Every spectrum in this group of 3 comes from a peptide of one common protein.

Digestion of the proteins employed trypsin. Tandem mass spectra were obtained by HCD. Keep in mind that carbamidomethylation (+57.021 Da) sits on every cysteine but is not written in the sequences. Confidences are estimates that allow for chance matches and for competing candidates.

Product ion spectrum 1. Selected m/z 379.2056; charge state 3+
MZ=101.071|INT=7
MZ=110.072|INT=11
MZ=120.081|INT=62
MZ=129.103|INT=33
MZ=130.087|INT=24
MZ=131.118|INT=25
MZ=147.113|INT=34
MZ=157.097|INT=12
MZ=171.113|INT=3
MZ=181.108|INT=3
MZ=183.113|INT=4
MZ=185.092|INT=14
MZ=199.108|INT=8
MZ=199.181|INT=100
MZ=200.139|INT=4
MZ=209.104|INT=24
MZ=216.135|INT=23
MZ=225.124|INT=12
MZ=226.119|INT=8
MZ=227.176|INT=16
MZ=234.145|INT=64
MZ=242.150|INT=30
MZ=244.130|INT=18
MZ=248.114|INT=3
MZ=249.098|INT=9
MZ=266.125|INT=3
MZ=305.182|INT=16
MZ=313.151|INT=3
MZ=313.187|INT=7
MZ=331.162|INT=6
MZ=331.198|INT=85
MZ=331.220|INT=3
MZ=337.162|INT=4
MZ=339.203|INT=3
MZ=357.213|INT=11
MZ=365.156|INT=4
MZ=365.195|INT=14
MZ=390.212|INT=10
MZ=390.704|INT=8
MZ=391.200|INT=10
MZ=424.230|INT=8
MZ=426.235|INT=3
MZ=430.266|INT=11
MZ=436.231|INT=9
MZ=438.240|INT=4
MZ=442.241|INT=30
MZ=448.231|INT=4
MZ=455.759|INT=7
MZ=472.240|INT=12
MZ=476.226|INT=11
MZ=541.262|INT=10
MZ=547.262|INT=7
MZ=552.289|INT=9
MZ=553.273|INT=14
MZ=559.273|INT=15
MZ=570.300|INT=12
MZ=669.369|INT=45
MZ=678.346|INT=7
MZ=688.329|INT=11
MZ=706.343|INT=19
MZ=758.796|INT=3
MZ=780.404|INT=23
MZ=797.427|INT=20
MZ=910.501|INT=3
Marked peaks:
y1	147.113
y2	234.145
y3	331.198
y4	430.266
b2	244.130
b3	357.213
b4	472.240
b5	559.273
b6	706.343
y1-H2O	129.103
y1-NH3	130.087
y3-H2O	313.187
y3-H2O²⁺	157.097
b2-H2O	226.119
b3-H2O	339.203
b5-H2O	541.262
b6-H2O	688.329
a2	216.135
a6	678.346
int PS	185.092
F immonium	120.081
Proposed peptide: KDIDSFVPSK
Estimated confidence: 0.99
Alternatives: none close

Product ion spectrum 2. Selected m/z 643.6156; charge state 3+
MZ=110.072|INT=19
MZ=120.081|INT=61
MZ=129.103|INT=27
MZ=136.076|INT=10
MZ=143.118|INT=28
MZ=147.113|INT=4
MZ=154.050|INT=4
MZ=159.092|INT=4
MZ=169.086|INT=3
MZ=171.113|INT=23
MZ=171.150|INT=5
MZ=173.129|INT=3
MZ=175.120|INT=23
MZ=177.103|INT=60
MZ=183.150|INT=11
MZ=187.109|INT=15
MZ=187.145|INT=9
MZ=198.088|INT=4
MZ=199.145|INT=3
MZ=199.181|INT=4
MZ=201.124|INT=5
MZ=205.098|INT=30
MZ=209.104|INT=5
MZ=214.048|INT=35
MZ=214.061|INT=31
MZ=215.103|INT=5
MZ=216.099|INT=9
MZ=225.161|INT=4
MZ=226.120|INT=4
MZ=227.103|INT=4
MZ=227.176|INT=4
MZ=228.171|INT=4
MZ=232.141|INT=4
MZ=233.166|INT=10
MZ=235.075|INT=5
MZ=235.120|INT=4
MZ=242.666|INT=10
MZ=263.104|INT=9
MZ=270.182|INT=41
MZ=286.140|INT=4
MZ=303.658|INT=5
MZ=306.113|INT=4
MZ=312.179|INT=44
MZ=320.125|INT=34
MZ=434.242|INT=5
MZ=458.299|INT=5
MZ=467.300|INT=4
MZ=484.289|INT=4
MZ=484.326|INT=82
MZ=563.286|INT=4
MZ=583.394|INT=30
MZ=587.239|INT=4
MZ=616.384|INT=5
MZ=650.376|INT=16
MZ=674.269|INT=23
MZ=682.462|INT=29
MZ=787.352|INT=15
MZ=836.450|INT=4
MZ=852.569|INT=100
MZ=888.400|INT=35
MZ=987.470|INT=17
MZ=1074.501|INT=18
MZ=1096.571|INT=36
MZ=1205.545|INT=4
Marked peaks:
y1	175.120
y2	312.179
y4	587.239
y5	674.269
y6	787.352
y7	888.400
y8	987.470
y9	1074.501
y10	1205.545
b2	205.098
b3	320.125
a2	177.103
int DVA	286.140
int ASM[+15.9949]	306.113
H immonium	110.072
F immonium	120.081
Proposed peptide: GFDVASM[+15.9949]MSVTLSCDHR
Estimated confidence: 0.95
Alternatives: none close

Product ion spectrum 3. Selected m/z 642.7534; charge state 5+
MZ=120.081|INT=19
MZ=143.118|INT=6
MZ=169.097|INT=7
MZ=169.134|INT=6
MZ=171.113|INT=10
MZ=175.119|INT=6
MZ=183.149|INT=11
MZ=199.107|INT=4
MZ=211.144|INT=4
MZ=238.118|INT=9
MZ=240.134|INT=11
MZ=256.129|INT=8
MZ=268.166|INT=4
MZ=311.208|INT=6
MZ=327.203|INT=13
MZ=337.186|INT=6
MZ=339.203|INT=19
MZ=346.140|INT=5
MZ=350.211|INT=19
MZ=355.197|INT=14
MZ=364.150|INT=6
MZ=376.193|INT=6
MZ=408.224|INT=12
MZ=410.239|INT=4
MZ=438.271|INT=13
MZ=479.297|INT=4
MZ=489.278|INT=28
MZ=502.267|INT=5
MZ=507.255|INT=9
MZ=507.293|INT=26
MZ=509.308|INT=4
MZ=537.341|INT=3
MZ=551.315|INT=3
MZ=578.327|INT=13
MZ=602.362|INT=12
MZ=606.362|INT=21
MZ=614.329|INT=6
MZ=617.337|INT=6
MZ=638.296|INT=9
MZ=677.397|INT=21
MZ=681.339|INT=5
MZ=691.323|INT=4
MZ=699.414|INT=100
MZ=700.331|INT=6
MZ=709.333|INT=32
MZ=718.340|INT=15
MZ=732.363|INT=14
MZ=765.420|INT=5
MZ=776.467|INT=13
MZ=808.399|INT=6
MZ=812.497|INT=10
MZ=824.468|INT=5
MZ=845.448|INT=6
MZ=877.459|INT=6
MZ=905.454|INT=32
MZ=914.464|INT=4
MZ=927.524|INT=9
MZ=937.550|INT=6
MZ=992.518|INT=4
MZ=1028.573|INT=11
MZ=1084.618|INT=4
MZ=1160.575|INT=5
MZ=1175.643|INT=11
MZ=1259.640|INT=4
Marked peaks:
y1	175.119
y4	489.278
y5	602.362
y6	699.414
y6²⁺	350.211
y7	812.497
y8	927.524
y9	1028.573
y10	1175.643
y14²⁺	765.420
b2	171.113
b3	268.166
b4	339.203
b6	507.293
b7	578.327
b8	677.397
b9	776.467
a2	143.118
a4	311.208
a6	479.297
int AP	169.097
int IP-CO	183.149
int PT	199.107
int IP	211.144
int PTG-H2O	238.118
int APA	240.134
int PTG	256.129
int APAP	337.186
int FTD-H2O	346.140
int VPTG	355.197
int FTD	364.150
int PAPAA	408.224
int PAAVV	438.271
int PTGVF	502.267
int PPTGPG	507.255
int PVPTGV	551.315
F immonium	120.081
Proposed peptide: VAPAPAAVVPPTGPGMAPVPTGVFTDIPISNIR
Estimated confidence: 0.99
Alternatives: none close
Probably mixed in: TVHYLPILFIDQLSNR (3+, m/z 643.69): y3 376.193, b5 614.329, y5 617.337, y6 732.363, b7 824.468, y7 845.448, b8 937.550, y8 992.518, b9 1084.618

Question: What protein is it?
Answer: Dihydrolipoyllysine-residue acetyltransferase component of pyruvate dehydrogenase complex, mitochondrial (DLAT, P10515, Homo sapiens).

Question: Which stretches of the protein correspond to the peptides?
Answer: KDIDSFVPSK (387-396), VAPAPAAVVPPTGPGMAPVPTGVFTDIPISNIR (397-429), GFDVASMMSVTLSCDHR (605-621).

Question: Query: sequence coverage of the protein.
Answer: The protein has 647 residues and they cover 60 of them (9%).